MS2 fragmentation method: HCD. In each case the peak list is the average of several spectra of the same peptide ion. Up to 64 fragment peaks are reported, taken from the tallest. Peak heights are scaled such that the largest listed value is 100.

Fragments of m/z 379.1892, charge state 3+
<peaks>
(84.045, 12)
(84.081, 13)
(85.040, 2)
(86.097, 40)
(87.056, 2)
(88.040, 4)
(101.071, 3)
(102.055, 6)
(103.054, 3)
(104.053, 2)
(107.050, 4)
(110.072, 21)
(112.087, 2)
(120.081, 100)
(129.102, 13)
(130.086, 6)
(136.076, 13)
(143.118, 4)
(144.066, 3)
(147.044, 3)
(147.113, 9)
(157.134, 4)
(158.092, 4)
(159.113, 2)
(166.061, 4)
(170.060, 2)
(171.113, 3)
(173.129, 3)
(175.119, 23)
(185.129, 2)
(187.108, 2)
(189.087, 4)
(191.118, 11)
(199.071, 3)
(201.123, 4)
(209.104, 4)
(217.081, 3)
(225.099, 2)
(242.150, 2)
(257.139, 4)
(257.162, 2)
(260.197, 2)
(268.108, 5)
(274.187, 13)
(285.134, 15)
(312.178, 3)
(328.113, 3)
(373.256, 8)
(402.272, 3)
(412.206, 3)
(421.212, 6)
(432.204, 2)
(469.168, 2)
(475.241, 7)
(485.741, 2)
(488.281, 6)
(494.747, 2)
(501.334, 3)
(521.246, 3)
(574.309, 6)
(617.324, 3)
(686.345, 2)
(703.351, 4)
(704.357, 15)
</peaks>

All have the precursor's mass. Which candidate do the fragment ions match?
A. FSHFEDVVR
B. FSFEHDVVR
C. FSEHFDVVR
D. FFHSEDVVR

D, namely FFHSEDVVR.

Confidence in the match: very high
Fragment annotation:
mz,ion
84.045,imm. E-H2O
88.040,imm. D
102.055,imm. E
110.072,imm. H
112.087,imm. R-NH3
120.081,imm. F
158.092,y1-NH3
175.119,y1
189.087,SE-CO internal
199.071,SE-H2O internal
217.081,SE internal
225.099,HS internal
257.139,FH-CO internal
257.162,y2-NH3
274.187,y2
285.134,FH internal
373.256,y3
412.206,y7-H2O(2+)
421.212,y7(2+)
432.204,b3
469.168,HSED internal
485.741,y8-H2O(2+)
488.281,y4
494.747,y8(2+)
617.324,y5
686.345,y6-H2O
704.357,y6